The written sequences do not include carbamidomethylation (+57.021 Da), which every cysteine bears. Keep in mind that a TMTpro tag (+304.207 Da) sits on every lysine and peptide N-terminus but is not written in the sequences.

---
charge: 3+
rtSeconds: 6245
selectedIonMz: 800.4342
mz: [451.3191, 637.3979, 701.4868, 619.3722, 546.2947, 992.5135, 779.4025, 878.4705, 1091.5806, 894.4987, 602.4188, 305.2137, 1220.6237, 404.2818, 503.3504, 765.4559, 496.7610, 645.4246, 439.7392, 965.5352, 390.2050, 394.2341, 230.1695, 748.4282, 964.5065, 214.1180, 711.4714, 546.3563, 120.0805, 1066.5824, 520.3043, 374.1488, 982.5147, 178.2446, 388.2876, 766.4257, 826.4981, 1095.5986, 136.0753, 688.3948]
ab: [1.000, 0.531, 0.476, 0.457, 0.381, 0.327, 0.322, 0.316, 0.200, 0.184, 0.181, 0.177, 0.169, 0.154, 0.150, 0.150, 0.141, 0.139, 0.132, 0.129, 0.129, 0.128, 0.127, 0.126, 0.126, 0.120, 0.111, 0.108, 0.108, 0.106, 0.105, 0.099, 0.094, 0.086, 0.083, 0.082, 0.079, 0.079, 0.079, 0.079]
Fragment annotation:
  451.3191 y1 +K
  637.3979 y2 +W
  765.4559 y3 +Q
  894.4987 y4 +E
  965.5352 y5 +A
  1066.5824 y6 +T
  520.3043 b2 +NT
  619.3722 b3 +V
  779.4025 b4 +C
  878.4705 b5 +V
  992.5135 b6 +N
  1091.5806 b7 +V
  1220.6237 b8 +E
  748.4282 y3-NH3
  982.5147 y14-NH3(2+)
  214.1180 VN internal
  374.1488 CVN internal
  305.2137 cleaved tag
First choice: NTVCVNVELTAEQWK - 99%
Formula: C93[13C]14H173N23[15N]4O32S | Precursor mass error: -0.2 ppm | Explained intensity: 59% | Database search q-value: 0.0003 | Protein: Kinesin-1 heavy chain (KIF5B, P33176) | Residues: 327-341 | Precursor neutral mass: 2398.281 Da | Residues whose order the peaks leave open: N1-T2

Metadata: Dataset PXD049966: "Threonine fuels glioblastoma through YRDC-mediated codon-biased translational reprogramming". This one is from Homo sapiens. Cleaved with trypsin. Fragmentation by HCD; spectra measured on Orbitrap Fusion Lumos.